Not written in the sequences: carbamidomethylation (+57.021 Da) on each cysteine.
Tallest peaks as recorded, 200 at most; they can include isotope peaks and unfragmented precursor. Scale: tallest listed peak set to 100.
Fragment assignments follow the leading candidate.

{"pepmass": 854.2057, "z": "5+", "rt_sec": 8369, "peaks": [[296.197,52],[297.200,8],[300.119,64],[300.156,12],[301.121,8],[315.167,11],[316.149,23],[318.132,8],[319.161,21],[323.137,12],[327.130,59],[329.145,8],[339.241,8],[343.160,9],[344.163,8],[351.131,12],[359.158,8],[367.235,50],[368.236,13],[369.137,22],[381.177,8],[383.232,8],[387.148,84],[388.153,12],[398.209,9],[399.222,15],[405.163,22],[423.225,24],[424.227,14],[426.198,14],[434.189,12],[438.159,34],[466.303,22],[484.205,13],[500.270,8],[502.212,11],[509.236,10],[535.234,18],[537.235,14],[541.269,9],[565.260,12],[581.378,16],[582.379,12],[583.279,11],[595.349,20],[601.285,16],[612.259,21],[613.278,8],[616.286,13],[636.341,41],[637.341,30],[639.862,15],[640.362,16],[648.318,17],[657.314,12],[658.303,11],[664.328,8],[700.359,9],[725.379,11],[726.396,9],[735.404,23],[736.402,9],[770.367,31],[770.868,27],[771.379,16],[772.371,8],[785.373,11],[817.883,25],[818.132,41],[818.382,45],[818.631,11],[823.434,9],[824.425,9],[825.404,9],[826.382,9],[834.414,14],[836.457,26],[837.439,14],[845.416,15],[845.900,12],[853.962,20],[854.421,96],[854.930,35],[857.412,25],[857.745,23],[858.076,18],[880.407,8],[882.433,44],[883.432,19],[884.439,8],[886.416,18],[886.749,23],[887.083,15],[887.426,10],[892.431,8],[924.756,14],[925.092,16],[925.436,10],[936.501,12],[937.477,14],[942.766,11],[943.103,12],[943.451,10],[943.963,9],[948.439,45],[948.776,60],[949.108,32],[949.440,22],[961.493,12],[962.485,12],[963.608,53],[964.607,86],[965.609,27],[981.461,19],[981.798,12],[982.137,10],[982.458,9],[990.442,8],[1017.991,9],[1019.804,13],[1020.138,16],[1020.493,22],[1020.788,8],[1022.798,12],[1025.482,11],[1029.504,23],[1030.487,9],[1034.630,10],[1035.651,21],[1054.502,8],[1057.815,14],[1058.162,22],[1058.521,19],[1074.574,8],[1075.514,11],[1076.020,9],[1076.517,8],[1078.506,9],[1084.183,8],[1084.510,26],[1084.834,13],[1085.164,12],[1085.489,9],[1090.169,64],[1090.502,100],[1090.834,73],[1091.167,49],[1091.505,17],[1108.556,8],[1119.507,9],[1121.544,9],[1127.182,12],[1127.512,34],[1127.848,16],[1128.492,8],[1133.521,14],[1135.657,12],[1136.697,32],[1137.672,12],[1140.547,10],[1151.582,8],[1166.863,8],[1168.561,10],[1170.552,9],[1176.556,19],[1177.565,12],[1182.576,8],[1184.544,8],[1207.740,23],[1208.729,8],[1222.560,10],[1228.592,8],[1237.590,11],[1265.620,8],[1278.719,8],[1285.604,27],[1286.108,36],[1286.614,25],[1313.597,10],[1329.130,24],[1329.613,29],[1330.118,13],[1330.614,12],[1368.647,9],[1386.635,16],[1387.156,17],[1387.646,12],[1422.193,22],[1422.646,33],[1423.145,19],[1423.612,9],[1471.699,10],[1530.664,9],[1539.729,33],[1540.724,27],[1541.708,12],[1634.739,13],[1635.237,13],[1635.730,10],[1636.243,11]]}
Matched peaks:
m/z 319.161: y(3)
m/z 434.189: y(4)
m/z 535.234: y(5)
m/z 648.318: y(6)
m/z 785.373: y(7)
m/z 882.433: y(8)
m/z 1029.504: y(9)
m/z 1176.556: y(10)
m/z 657.314: y(11)++
m/z 1539.729: y(13)
m/z 770.367: y(13)++
m/z 834.414: y(14)++
m/z 943.451: y(16)++
m/z 1075.514: y(18)++
m/z 1285.604: y(22)++
m/z 857.412: y(22)+++
m/z 1329.130: y(23)++
m/z 886.416: y(23)+++
m/z 1386.635: y(24)++
m/z 924.756: y(24)+++
m/z 948.439: y(25)+++
m/z 1471.699: y(26)++
m/z 981.461: y(26)+++
m/z 1019.804: y(27)+++
m/z 1057.815: y(28)+++
m/z 1634.739: y(29)++
m/z 1090.169: y(29)+++
m/z 318.132: b(3)
m/z 405.163: b(4)
m/z 502.212: b(5)
m/z 601.285: b(6)
m/z 700.359: b(7)
m/z 316.149: y(6)-NH3++
m/z 825.404: y(14)-H2O++
m/z 300.119: b(3)-H2O
m/z 387.148: b(4)-H2O
m/z 484.205: b(5)-H2O
m/z 583.279: b(6)-H2O
m/z 296.197: int PVV
m/z 300.156: int AVE
m/z 327.130: int PND
m/z 329.145: int NDV
m/z 359.158: int SSSP
m/z 367.235: int PVVA
m/z 399.222: int VAVE
m/z 426.198: int PNDV
m/z 466.303: int PVVAV
m/z 612.259: int PNDVAD
m/z 297.200: int PVV 13C
m/z 301.121: b(3)-H2O 13C
m/z 368.236: int PVVA 13C
m/z 388.153: b(4)-H2O 13C
m/z 770.868: y(13)++ 13C
m/z 857.745: y(22)+++ 13C
m/z 858.076: y(22)+++ 13C2
m/z 883.432: y(8) 13C
m/z 884.439: y(8) 13C2
m/z 886.749: y(23)+++ 13C
m/z 887.083: y(23)+++ 13C2
m/z 925.092: y(24)+++ 13C
m/z 948.776: y(25)+++ 13C
m/z 949.108: y(25)+++ 13C2
m/z 949.440: y(25)+++ 13C3
m/z 981.798: y(26)+++ 13C
m/z 982.137: y(26)+++ 13C2
m/z 1020.138: y(27)+++ 13C
m/z 1076.020: y(18)++ 13C
m/z 1076.517: y(18)++ 13C2
m/z 1090.502: y(29)+++ 13C
m/z 1090.834: y(29)+++ 13C2
m/z 1091.167: y(29)+++ 13C3
m/z 1177.565: y(10) 13C
m/z 1286.108: y(22)++ 13C
m/z 1286.614: y(22)++ 13C2
m/z 1540.724: y(13) 13C
m/z 1635.237: y(29)++ 13C
m/z 1635.730: y(29)++ 13C2
m/z 1636.243: y(29)++ 13C3
Possible sequences:
- (ac)-TSSSPVVAVEPNDVADSPGHETYFAKPEHFFPHLTDDGK - confident
Elemental formula: C191H276N48O64 | Matched intensity: 49% | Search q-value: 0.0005 | Source protein: Glycolipid transfer protein domain-containing protein (CELE_Y82E9BR.14, Q9BKS2) | Position in protein: 2-40 | Neutral mass: 4265.992 Da | Order not fixed by the main ion series: T1-S3, A8-E10, P18-E21, T22-Y23, F24-A25, P27-E28, D37-K39

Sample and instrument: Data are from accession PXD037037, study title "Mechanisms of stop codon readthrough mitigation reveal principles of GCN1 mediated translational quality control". The study's record names Caenorhabditis elegans and Homo sapiens. The proteins were cleaved with trypsin. The measurements used Q Exactive HF as the mass spectrometer and HCD for fragmentation.